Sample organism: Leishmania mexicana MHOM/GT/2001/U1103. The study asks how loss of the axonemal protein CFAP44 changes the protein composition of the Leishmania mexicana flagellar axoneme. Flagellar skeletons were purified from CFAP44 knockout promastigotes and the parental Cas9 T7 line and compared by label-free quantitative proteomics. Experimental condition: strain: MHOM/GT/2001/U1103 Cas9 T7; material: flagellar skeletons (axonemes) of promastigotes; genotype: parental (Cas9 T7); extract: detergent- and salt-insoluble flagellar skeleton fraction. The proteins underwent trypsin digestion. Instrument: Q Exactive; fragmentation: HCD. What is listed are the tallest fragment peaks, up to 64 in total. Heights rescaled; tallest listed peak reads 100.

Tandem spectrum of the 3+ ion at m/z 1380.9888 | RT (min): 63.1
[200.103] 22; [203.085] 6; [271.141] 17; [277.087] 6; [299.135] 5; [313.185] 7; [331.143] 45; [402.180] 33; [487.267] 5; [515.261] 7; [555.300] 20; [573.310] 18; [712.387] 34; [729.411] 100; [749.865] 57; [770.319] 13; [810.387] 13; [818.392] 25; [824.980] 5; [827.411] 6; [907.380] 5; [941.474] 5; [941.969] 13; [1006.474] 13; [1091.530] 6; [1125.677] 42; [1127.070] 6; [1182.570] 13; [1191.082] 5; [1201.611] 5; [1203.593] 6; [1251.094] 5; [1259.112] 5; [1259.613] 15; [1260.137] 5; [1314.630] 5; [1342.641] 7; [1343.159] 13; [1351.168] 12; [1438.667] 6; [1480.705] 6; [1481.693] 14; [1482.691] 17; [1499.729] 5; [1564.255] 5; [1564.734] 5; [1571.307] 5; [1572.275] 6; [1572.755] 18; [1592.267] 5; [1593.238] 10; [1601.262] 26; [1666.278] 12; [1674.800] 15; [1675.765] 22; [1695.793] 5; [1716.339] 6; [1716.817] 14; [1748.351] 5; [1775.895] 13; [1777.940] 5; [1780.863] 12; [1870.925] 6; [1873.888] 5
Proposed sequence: MAQALEM(+15.99)FGPTEDALHQ(+0.98)AGIEFVHPAEEVEDGNLNRR as its M+2 isotope
Certainty: 75%
Other candidates: MAQALEM(+15.99)FGPTEDALHQAGIEFVHPAEEVEDGNLNRR as its M+3 isotope (15%)
Annotation, assuming the first: 729.411: y6, 749.865: y13^2, 331.143: b3, 712.387: y6-NH3, 402.180: b4, 1601.262: y29^2, 818.392: y14^2, 200.103: internal AQ, 1572.755: y28^2, 1482.691: y13-NH3 13C, 271.141: internal AQA, 1259.613: y22^2, 1674.800: y30^2, 1481.693: y13-NH3, 1182.570: y21-NH3^2, 941.969: y16^2 13C, 1343.159: y24-NH3^2, 1666.278: y30-NH3^2, 313.185: internal QAL, 515.261: b5, 203.085: b2, 277.087: internal EM(+15.99), 827.411: y7-NH3, 1480.705: y13-H2O, 1592.267: y29-H2O^2, 941.474: y16^2, 1191.082: y21^2, 1564.255: y28-NH3^2, 1251.094: y22-NH3^2, 487.267: a5